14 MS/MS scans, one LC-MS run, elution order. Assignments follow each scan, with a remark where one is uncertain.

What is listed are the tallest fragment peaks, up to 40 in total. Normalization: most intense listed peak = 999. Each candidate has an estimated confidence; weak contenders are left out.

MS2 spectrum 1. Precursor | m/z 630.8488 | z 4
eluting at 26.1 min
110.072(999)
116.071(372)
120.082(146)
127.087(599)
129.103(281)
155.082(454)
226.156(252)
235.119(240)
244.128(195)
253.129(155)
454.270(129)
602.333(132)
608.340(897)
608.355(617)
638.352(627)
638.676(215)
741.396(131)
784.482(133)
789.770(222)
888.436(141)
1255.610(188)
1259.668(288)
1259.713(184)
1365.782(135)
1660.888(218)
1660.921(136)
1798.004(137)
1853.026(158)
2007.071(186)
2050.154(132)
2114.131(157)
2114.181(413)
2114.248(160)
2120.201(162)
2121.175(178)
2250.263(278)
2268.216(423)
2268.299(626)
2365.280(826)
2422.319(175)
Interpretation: GPPKLDIRKEEKQIM(ox)IDIFHP
Estimated probability: 0.90
PTMs: oxidation on M15; Error: +3.6 ppm; Bonds covered: 7 of 20; Taxon: Homo sapiens; Neutral mass: 2519.366 Da
Annotation: y1 +P = 116.071; y2 +H = 253.129; y6 = 741.396; y7 +M(ox) = 888.436; y15^3 = 638.352; b2 +GP = 155.082; b6 = 608.340; b18 = 2121.175; b19 +F = 2268.216; y2-H2O = 235.119; b19-H2O = 2250.263; a2 = 127.087; int PK = 226.156; int PKLD = 454.270; imm H = 110.072; imm F = 120.082; y15^3 13C = 638.676

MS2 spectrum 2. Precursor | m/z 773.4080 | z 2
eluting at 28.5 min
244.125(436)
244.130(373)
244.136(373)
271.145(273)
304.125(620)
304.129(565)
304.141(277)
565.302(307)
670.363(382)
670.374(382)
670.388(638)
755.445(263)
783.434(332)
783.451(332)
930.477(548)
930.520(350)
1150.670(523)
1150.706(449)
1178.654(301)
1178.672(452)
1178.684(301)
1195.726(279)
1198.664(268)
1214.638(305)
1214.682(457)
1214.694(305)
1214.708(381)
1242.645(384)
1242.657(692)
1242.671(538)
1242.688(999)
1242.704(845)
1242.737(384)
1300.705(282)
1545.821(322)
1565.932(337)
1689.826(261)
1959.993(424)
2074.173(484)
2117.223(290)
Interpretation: RMATPLLM(ox)QALPMG
Estimated probability: 0.90
PTMs: oxidation on M8; Error: +8.9 ppm; Bonds covered: 6 of 13; Taxon: Homo sapiens; Neutral mass: 1544.801 Da
Annotation: y3 +PMG = 304.129; b6 = 670.374; b7 +L = 783.451; b8 +M(ox) = 930.477; b10^2 +QA = 565.302; b11 +L = 1242.671; b12^2 +P = 670.363; b11-CH4SO = 1178.672; a11 = 1214.682

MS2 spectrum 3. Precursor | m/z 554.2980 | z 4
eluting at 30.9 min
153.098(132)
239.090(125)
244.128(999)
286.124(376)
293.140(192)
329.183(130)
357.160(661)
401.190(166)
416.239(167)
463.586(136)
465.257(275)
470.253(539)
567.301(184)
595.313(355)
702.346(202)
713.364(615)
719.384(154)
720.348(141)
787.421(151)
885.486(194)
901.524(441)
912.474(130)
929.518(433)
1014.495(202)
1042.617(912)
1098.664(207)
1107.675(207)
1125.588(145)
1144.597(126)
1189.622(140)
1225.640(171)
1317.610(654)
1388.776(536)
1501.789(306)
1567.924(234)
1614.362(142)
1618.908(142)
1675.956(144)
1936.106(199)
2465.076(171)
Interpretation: KMRMATPLLM(ox)QALPMGALPQ
Estimated probability: 0.90
PTMs: oxidation on M10; Error: +3.3 ppm; Bonds covered: 8 of 19; Taxon: Homo sapiens; Neutral mass: 2213.163 Da
Annotation: y2 +PQ = 244.128; y7 = 713.364; b3 +KMR = 416.239; b6 +MAT = 719.384; b8 +PL = 929.518; b8^2 = 465.257; b9 +L = 1042.617; b10 +M(ox) = 1189.622; b10^2 = 595.313; b12 +QA = 1388.776; b12^3 = 463.586; b13 +L = 1501.789; b6-NH3 = 702.346; b8-NH3 = 912.474; int PMG = 286.124; int PMGA = 357.160; int MATP = 401.190; int PMGALP = 567.301

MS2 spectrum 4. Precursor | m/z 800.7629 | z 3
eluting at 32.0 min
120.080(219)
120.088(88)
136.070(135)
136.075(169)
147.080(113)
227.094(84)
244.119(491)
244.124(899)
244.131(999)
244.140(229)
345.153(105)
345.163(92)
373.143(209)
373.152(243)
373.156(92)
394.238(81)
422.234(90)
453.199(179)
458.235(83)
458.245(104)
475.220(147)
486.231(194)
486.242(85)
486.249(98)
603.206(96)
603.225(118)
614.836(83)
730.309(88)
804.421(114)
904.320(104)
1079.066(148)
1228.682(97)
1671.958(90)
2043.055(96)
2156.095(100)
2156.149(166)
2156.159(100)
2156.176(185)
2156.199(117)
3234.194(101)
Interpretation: VSKMRMATPLLMQALPM(ox)GALPQ
Estimated probability: 0.35
Close rivals: VSKMRMATPLLM(ox)QALPMGALPQ (0.25)
Same sequence; the site is what is uncertain.
Neutral mass: 2399.267 Da
Annotation (top candidate): y1 +Q = 147.080; y2 +P = 244.131; b7 = 804.421; b11 = 1228.682; b11^2 = 614.836; b15 = 1671.958; b20^2 = 1079.066; y2-NH3 = 227.094; int PM(ox)GA = 373.152; int PM(ox)GAL = 486.242

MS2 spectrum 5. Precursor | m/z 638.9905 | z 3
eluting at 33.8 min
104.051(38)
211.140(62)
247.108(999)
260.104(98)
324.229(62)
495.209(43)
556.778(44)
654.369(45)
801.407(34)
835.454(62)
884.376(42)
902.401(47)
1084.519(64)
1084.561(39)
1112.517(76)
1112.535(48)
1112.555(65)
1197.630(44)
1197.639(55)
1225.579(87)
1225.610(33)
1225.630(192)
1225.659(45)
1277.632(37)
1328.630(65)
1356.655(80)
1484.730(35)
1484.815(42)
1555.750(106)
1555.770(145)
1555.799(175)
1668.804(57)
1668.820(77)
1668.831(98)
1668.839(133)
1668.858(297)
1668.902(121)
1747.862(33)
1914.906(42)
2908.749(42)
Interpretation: REGLFHENECIVKINN
Estimated probability: 0.90
PTMs: none; Error: +4.1 ppm; Bonds covered: 4 of 15; Taxon: Homo sapiens; Neutral mass: 1913.950 Da
Annotation: y2 +NN = 247.108; b9 = 1112.517; b9^2 = 556.778; b11 +CI = 1328.630; b13 +VK = 1555.770; b14 +I = 1668.858; y13-NH3 = 1555.750; a9 = 1084.519

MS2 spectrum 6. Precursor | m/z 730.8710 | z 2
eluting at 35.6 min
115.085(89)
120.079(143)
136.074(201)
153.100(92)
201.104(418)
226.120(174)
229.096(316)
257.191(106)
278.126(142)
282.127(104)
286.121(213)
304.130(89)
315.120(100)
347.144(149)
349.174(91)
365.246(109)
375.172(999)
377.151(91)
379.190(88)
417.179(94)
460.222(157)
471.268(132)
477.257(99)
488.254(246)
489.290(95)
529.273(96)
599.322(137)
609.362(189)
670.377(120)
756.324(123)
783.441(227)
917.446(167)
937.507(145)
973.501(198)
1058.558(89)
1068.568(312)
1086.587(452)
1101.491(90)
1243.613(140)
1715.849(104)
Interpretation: MATPLLM(ox)QALPMGA
Estimated probability: 0.90
PTMs: oxidation on M7; Error: +2.6 ppm; Bonds covered: 4 of 13; Taxon: Homo sapiens; Neutral mass: 1459.727 Da
Annotation: y3 +MGA = 278.126; y4 +P = 375.172; y5 +L = 488.254; b3 +MAT = 304.130; b9 = 973.501; b10 +L = 1086.587; b3-H2O = 286.121; b6-H2O = 609.362; b10-H2O = 1068.568; int M(ox)QA = 347.144; int LM(ox)QA = 460.222; int PLLM(ox) = 471.268; int PLLM(ox)Q = 599.322; int PLLM(ox)QA = 670.377

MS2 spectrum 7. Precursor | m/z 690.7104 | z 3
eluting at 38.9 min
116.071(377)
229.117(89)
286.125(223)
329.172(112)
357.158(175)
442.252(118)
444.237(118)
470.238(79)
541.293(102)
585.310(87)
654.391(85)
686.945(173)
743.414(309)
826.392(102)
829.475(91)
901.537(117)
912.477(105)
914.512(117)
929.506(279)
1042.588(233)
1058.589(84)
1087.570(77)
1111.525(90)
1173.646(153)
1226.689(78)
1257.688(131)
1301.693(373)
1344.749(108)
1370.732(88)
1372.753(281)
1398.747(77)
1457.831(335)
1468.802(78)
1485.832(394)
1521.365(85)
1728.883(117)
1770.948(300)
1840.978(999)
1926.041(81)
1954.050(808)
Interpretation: KMRMATPLLMQALPMGALP
Estimated probability: 0.90
PTMs: none; Error: +3.5 ppm; Bonds covered: 8 of 18; Taxon: Homo sapiens; Neutral mass: 2069.109 Da
Annotation: y1 +P = 116.071; y6 = 585.310; b8 = 929.506; b9 +L = 1042.588; b10 +M = 1173.646; b11 +Q = 1301.693; b12 +A = 1372.753; b13 +L = 1485.832; b13^2 = 743.414; b16 +PMG = 1770.948; b8-NH3 = 912.477; b13-NH3 = 1468.802; a12 = 1344.749; a13 = 1457.831; int PMG = 286.125; int PMGA = 357.158; int LMQA = 444.237

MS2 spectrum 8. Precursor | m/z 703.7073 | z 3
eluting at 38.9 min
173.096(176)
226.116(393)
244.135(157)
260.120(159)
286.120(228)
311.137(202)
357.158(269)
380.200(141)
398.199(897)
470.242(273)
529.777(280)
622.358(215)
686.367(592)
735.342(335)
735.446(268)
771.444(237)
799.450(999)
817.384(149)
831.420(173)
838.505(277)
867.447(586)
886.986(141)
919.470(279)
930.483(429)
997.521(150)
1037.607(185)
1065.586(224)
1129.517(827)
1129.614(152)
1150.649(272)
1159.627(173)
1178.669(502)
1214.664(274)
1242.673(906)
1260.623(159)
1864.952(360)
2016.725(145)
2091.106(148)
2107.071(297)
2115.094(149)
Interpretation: RM(ox)ATPLLMQALPMGALPQGP
Estimated probability: 0.90
PTMs: oxidation on M2; Error: +2.7 ppm; Bonds covered: 9 of 19; Taxon: Homo sapiens; Neutral mass: 2108.100 Da
Annotation: y2 +GP = 173.096; y4 +PQ = 398.199; y9 = 867.447; b6 = 686.367; b7 +L = 799.450; b8 +M = 930.483; b9^2 +Q = 529.777; b10 +A = 1129.614; b11 +L = 1242.673; b19^2 = 997.521; b3-H2O = 357.158; b7-CH4SO = 735.446; b10-CH4SO = 1065.586; b11-CH4SO = 1178.669; a11 = 1214.664; int PQ = 226.116; int PMG = 286.120; int PMGAL = 470.242

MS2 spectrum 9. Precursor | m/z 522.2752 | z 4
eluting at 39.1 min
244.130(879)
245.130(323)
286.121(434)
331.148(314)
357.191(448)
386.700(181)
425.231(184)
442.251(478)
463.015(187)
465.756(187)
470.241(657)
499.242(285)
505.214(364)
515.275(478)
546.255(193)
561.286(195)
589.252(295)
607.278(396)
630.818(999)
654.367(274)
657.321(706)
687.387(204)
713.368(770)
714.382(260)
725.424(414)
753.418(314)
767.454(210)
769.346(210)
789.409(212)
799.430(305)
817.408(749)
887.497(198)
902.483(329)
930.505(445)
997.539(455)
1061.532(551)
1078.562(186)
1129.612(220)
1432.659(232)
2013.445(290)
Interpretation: MRM(ox)ATPLLMQALPMGALPQ
Estimated probability: 0.45
Close rivals: M(ox)RMATPLLMQALPMGALPQ (0.40)
Same sequence; the site is what is uncertain.
Taxon: Homo sapiens; Neutral mass: 2085.072 Da
Annotation (top candidate): y2 +PQ = 244.130; y7 = 713.368; b5 = 607.278; b7 +PL = 817.408; b8 +L = 930.505; b8^2 = 465.756; b9 +M = 1061.532; b11^2 +QA = 630.818; b7-CH4SO = 753.418; b9-CH4SO = 997.539; a7 = 789.409; int PMG = 286.121; int MQA = 331.148; int PMGAL = 470.241; int PLLMQA = 654.367; y2 13C = 245.130; y7 13C = 714.382

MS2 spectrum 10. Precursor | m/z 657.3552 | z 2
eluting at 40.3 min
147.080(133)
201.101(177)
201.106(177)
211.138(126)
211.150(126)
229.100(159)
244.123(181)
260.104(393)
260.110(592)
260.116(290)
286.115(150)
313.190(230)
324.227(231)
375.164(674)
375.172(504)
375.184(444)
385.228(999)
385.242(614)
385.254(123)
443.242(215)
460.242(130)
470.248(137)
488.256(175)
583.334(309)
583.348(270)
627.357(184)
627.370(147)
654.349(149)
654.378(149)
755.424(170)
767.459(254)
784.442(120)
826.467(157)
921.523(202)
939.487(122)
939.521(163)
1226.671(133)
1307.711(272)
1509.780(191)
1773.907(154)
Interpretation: ATPLLMQALPMGA
Estimated probability: 0.90
PTMs: none; Error: +5.7 ppm; Bonds covered: 5 of 12; Taxon: Homo sapiens; Neutral mass: 1312.696 Da
Annotation: y2 +GA = 147.080; y4 +PM = 375.172; y5 +L = 488.256; b6 = 627.357; b7 +Q = 755.424; b8 +A = 826.467; b9 +L = 939.521; y3-H2O = 260.110; b9-H2O = 921.523

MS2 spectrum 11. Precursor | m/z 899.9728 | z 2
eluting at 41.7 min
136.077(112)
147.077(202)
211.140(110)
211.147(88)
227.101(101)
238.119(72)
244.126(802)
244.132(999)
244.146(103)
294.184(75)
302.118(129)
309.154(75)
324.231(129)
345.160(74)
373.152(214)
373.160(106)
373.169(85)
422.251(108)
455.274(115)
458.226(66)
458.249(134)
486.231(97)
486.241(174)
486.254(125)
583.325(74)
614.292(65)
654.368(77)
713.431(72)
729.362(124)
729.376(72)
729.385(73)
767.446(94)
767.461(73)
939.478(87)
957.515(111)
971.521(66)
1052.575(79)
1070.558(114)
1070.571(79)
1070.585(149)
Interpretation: MATPLLMQALPM(ox)GALPQ
Estimated probability: 0.90
PTMs: oxidation on M12; Error: +6.6 ppm; Bonds covered: 4 of 16; Taxon: Homo sapiens; Neutral mass: 1797.931 Da
Annotation: y1 +Q = 147.077; y2 +P = 244.132; y7 = 729.362; b9 = 957.515; b10 +L = 1070.571; y2-NH3 = 227.101; b9-H2O = 939.478; b10-H2O = 1052.575; int PM(ox)G = 302.118; int PLL = 324.231; int PM(ox)GA = 373.152; int PLLM = 455.274; int PM(ox)GAL = 486.241; int PLLMQ = 583.325; int PLLMQA = 654.368

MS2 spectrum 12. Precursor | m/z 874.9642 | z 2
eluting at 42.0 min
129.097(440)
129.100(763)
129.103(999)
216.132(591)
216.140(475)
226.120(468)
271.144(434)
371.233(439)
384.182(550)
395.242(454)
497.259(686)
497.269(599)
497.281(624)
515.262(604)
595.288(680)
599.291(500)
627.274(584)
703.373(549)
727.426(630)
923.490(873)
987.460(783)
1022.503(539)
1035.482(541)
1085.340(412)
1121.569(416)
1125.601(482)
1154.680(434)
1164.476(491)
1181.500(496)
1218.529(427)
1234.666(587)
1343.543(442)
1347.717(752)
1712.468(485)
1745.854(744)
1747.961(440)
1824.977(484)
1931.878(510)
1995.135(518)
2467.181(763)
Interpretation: DASKILVDALQKFADD
Estimated probability: 0.90
PTMs: none; Error: +8.4 ppm; Bonds covered: 5 of 15; Taxon: Homo sapiens; Neutral mass: 1747.914 Da
Annotation: y5 = 595.288; y9 = 1022.503; y10 +V = 1121.569; y11 +L = 1234.666; y12 +I = 1347.717; b7 = 727.426; b11 = 1154.680; b4-H2O = 384.182; b5-H2O = 497.269

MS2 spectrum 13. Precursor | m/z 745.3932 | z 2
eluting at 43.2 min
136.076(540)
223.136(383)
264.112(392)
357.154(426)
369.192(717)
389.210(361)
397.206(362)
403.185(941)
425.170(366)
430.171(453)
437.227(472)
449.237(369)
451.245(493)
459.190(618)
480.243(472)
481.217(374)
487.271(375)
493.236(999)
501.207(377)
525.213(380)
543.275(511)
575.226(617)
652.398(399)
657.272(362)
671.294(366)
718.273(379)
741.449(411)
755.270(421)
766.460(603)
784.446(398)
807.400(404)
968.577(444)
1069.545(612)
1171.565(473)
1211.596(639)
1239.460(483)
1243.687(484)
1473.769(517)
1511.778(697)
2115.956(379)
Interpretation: LPIGATVNMDGAALF
Estimated probability: 0.85
PTMs: none; Error: +4.8 ppm; Bonds covered: 4 of 14; Neutral mass: 1488.772 Da
Annotation: b7 = 652.398; b8 +N = 766.460; b11 +MDG = 1069.545; b13 +AA = 1211.596

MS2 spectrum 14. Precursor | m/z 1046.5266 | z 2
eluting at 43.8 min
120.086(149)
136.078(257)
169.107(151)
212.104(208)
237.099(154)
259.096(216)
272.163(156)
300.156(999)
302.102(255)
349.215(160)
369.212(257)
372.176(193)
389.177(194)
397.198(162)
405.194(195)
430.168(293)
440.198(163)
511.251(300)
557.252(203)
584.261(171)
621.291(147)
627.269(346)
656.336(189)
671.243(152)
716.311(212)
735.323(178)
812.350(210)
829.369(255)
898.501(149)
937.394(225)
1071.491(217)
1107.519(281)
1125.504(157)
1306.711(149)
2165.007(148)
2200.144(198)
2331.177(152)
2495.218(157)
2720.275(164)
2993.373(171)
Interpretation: WDILQEISPEEIQPNPPS
Estimated probability: 0.90
PTMs: none; Error: +10.8 ppm; Bonds covered: 6 of 17; Taxon: Homo sapiens; Neutral mass: 2091.039 Da
Annotation: y3 +PPS = 300.156; y5 +PN = 511.251; y10 = 1107.519; b2 +WD = 302.102; b5 +ILQ = 656.336; b7 +EI = 898.501; y6-H2O = 621.291; b3-H2O = 397.198; int EEI = 372.176

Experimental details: Species of origin: Homo sapiens. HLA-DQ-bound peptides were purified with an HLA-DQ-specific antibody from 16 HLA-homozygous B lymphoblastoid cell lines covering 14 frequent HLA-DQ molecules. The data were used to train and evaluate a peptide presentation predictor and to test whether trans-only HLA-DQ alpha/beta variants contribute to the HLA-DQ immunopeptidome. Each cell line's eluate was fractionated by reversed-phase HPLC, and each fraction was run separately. Recorded for this sample: run type: fraction series; strain: IHW09023; material: HLA-homozygous B lymphoblastoid cells; medium: RPMI with 15% fetal bovine serum and sodium pyruvate; extract: HLA-DQ-bound peptides (SPVL3 antibody affinity eluate); fraction: RP-HPLC fraction 26. Keep in mind that nobody digested this sample with a protease before measuring it. The instrument was TripleTOF 5600.